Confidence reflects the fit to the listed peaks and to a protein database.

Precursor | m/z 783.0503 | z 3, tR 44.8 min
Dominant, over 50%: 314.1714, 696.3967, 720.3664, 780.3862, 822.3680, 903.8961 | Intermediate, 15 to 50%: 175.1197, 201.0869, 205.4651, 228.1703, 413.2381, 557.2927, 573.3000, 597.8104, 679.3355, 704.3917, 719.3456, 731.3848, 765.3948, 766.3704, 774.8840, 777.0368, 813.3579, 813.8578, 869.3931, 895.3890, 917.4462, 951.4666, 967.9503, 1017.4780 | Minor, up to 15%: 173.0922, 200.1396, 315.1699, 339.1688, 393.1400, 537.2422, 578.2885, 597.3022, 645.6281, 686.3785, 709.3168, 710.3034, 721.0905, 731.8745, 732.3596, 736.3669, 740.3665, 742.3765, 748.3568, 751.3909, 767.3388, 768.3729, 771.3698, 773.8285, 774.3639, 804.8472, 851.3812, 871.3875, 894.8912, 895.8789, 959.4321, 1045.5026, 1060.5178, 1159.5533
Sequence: AEIVKYPEEENQHTTSTQSR
Confidence: 0.99
Theoretical neutral mass: 2346.1088 Da
Intensity explained: 52%
Protein match: Isoform L of Ras-related protein Rab-28 (RAB28, P51157-2)
Protein positions: 196-215
Species: Homo sapiens
Observed mass: 2346.129 Da
Order taken from the database: A1-E2, S16-S19
Fragment matches: a2+ 173.0922 | y1+ 175.1197 | b2+ 201.0869 | VK internal 228.1703 | b3+ 314.1714 | b4+ 413.2381 | y5+ 578.2885 | y6+ 679.3355 | b6-H2O+ 686.3785 | b6+ 704.3917 | y12++ 709.3168 | y13++ 773.8285 | precursor-H2O+++ 777.0368 | y7+ 780.3862 | y14-H2O++ 813.3579 | y14-NH3++ 813.8578 | y14++ 822.3680 | y15-H2O++ 894.8912 | y15-NH3++ 895.3890 | y15++ 903.8961 | y8+ 917.4462 | y16-NH3++ 959.4321 | y16++ 967.9503 | y17++ 1017.4780 | y9+ 1045.5026 | y10+ 1159.5533

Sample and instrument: The analysed material came from Homo sapiens. Sample details: material: anti-Flag immunoprecipitate from whole-cell lysate; extract: Flag affinity pull-down, SDS-PAGE gel bands. Digestion of the proteins employed trypsin. Fragmentation was carried out by HCD, with Q Exactive HF as the instrument.